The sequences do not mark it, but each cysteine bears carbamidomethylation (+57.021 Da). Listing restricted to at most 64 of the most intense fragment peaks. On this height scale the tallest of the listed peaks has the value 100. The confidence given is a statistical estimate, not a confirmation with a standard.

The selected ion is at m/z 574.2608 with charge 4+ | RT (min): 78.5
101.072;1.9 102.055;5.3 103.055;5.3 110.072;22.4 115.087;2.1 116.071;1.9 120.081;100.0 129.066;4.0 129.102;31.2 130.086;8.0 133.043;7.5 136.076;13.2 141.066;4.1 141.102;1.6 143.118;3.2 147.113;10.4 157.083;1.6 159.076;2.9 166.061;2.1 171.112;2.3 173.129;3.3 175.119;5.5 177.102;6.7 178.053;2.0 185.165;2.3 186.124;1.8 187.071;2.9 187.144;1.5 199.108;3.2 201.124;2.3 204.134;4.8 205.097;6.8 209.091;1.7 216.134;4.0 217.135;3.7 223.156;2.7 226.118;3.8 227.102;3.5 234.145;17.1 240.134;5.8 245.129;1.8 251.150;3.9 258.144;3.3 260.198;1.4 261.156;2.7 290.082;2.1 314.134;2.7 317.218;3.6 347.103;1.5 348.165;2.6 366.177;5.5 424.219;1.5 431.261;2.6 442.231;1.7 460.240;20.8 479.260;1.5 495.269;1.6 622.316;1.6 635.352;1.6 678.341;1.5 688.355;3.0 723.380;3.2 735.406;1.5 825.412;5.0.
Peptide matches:
#1 FGECSNKECPFLHIDPESK - probable, 90%
Molecular formula: C99H148N26O33S2
Monoisotopic mass: 2293.0144 Da
Precursor mass error: -0.1 ppm
Explained intensity: 77%
Source protein: Cleavage and polyadenylation specificity factor subunit 4 (CPSF4, O95639)
Organism: Homo sapiens
Measured neutral mass: 2293.014 Da
Order not shown by the fragments: F1-G2, E3-L12, I14-D15, P16-E17
Peak assignments: {"imm(F)": 120.081, "y1-H2O": 129.102, "imm(H)": 110.072, "y4": 460.240, "y2": 234.145, "y1": 147.113, "y1-NH3": 130.086, "imm(C(cam))": 133.043, "b2": 205.097, "a2": 177.102, "KE-H2O internal": 240.134, "HID internal": 366.177, "imm(E)": 102.055, "y7": 825.412, "y2-H2O": 216.134, "LH internal": 251.150, "PF-CO internal": 217.135, "PE internal": 227.102, "KE internal": 258.144, "PE-CO internal": 199.108, "PFLHID internal": 723.380, "y6": 688.355, "GE-CO internal": 159.076, "GE internal": 187.071, "LH-CO internal": 223.156, "PES internal": 314.134, "EC internal": 290.082, "PF internal": 245.129, "PE-H2O internal": 209.091, "y4-H2O": 442.231, "PFLH internal": 495.269, "GEC internal": 347.103, "LHID internal": 479.260}

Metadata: The sample originates from Homo sapiens. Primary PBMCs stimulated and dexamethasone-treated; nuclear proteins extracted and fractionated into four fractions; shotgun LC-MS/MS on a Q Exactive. The proteins were cleaved with trypsin. The fragmentation method was HCD.